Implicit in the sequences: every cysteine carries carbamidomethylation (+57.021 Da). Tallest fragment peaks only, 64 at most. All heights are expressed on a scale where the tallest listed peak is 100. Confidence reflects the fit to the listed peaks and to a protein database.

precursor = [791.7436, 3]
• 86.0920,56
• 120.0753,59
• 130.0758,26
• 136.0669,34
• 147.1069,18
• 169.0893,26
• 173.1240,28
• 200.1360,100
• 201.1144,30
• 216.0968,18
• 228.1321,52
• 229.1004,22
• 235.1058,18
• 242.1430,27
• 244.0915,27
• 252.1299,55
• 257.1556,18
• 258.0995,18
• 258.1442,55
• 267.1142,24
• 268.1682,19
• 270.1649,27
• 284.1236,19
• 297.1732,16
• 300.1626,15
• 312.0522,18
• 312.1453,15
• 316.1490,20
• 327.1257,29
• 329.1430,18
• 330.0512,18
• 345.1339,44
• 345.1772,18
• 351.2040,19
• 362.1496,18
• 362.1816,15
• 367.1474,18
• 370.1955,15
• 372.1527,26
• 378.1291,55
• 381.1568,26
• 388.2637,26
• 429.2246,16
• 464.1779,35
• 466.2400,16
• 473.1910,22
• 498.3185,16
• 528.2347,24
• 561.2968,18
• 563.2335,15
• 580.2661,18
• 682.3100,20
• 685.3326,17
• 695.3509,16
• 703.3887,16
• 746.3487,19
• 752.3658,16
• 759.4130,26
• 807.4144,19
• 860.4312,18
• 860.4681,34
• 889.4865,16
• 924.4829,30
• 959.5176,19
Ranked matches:
#1 NIVNDPATVFDDIVTNEQIQK 0.90
Elemental formula: C103H165N27O37 | Theoretical neutral mass: 2372.1860 Da | Share of listed intensity explained: 19% | Cleavages seen: 5 of 20 | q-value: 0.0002 | Measured neutral mass: 2372.209 Da | Order taken from the database: N1-I2, V3-V9, F10-I13, N16-K21
Peaks accounted for:
759.4130  y6
860.4312  y7
959.5176  y8
228.1321  b2
924.4829  b9
258.1442  y2-NH3
807.4144  b8-H2O
200.1360  a2

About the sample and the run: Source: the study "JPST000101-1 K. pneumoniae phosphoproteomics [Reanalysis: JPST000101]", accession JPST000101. Source species: Klebsiella pneumoniae. Sample details: extract: phosphopeptide enrichment. The digestion used trypsin. The peptides were measured on TripleTOF 5600.